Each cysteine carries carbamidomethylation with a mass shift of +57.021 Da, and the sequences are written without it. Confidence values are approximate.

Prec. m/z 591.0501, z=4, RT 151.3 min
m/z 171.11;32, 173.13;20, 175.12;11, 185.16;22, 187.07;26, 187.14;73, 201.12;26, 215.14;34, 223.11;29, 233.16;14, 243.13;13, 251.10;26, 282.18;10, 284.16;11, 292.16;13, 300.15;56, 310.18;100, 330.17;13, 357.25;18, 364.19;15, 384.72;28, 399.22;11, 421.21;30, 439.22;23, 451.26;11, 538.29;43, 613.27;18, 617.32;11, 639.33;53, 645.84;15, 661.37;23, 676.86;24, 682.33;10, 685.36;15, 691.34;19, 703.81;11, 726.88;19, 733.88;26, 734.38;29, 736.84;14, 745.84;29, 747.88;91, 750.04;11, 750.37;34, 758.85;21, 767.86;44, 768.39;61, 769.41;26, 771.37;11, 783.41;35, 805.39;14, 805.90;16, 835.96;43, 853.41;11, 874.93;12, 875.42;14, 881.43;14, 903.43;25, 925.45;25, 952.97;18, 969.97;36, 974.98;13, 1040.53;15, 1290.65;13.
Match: LGEIVTTIPTIGFNVETVEYK with a calcium ion in place of two protons (+37.947 Da); the site is not settled
Probability: 0.90
Precursor neutral mass: 2360.171 Da
Ions assigned: b2 at 171.11, y2-18 at 292.16, b3 at 300.15, y2 at 310.18, int. TVE at 330.17, int. GEIV at 399.22, y3-18 at 421.21, y3 at 439.22, y4 at 538.29, y5 at 639.33, y13-18^2+ at 758.85, y13^2+ at 767.86, y15^2+ at 874.93, y16^2+ at 925.45, y17^2+ at 974.98

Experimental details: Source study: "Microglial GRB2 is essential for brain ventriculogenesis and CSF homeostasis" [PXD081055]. Material from Mus musculus was analysed. Recorded for this sample: material: whole brain; genotype: microglia-specific Grb2 knockout (Cx3cr1-Cre Grb2 fl/fl); health: hydrocephalus. Cleaved with trypsin. Spectra were recorded on Q Exactive Plus using HCD fragmentation.